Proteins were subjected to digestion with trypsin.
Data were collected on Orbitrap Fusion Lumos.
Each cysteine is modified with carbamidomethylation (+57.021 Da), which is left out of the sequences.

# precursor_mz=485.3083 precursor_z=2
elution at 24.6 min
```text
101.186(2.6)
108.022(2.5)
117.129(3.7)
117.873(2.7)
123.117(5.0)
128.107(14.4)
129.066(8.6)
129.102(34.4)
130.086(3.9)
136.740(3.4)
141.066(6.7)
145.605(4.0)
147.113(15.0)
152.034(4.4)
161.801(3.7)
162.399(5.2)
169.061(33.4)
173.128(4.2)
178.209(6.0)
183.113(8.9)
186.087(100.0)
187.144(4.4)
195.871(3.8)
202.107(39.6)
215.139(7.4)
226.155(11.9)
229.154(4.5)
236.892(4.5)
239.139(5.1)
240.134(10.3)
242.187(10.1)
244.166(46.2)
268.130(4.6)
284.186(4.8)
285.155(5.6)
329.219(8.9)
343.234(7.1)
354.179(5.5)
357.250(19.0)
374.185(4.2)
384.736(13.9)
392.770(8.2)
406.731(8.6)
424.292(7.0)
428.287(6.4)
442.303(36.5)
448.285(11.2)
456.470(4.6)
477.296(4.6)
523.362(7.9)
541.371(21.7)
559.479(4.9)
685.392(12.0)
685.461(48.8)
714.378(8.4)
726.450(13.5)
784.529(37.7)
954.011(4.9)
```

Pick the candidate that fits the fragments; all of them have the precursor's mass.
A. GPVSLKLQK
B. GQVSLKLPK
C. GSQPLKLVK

B; GQVSLKLPK. b and y ions matched to peaks: 1 for A, 10 for B and 1 for C.

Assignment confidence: high, 99%
Fragment annotation: 147.113 is y1 | 244.166 is y2 | 357.250 is y3 | 685.461 is y6 | 343.234 is y6^2 | 784.529 is y7 | 392.770 is y7^2 | 186.087 is b2 | 285.155 is b3 | 726.450 is b7 | 129.102 is y1-H2O | 130.086 is y1-NH3 | 226.155 is y2-H2O | 448.285 is y8-NH3^2 | 169.061 is b2-NH3 | 268.130 is b3-NH3 | 354.179 is b4-H2O | 242.187 is internal-LK | 329.219 is internal-SLK | 428.287 is internal-VSLK | 442.303 is internal-SLKL